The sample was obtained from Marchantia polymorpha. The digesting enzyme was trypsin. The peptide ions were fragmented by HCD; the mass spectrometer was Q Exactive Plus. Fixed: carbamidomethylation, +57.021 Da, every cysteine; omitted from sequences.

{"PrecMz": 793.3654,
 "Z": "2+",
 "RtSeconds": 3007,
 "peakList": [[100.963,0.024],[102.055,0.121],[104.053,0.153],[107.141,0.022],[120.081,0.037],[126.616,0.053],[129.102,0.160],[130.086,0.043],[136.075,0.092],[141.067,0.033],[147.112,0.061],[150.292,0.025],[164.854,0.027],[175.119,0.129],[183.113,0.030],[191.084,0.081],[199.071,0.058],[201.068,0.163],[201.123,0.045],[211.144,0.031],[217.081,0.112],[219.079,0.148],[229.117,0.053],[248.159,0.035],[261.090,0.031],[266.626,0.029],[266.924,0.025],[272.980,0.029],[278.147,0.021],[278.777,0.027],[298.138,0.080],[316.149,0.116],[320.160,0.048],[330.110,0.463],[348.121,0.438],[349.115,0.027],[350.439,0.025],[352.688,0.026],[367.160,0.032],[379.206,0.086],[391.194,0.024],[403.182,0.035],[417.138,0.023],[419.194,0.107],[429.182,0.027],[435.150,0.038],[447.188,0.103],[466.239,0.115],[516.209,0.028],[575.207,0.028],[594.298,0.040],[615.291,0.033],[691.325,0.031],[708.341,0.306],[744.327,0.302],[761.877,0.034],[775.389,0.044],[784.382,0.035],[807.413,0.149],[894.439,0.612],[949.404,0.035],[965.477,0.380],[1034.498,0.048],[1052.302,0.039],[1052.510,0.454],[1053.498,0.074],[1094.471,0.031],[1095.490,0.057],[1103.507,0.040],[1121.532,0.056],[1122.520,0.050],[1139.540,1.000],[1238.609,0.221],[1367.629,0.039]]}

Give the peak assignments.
[(102.055, "Imm-E"), (104.053, "Imm-M"), (120.081, "Imm-F"), (175.119, "y1+"), (191.084, "a2+"), (199.071, "internal SE-H2O"), (201.068, "b2-H2O+"), (201.123, "internal EV-CO"), (217.081, "internal SE"), (219.079, "b2+"), (229.117, "internal EV"), (298.138, "internal SEV-H2O"), (316.149, "internal SEV"), (330.110, "b3-H2O+"), (348.121, "b3+"), (379.206, "y3+"), (403.182, "internal SEVS"), (419.194, "a4+"), (429.182, "b4-H2O+"), (447.188, "b4+"), (466.239, "y4+"), (516.209, "b5-H2O+"), (594.298, "y5+"), (708.341, "y6+"), (807.413, "y7+"), (894.439, "y8+"), (965.477, "y9+"), (1034.498, "y10-H2O+"), (1052.510, "y10+"), (1121.532, "y11-H2O+"), (1122.520, "y11-NH3+"), (1139.540, "y11+"), (1238.609, "y12+")]

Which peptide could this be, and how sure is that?
MSEVSSASVNQSGFR - confident

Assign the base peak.
You are looking at y11+ at m/z 1139.540, which corresponds to the last 11 residues (SSASVNQSGFR), charge 1+.

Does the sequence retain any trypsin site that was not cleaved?
No missed cleavages.

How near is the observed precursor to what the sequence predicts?
Since the calculated m/z is 793.3674, the error works out to -2.5 ppm.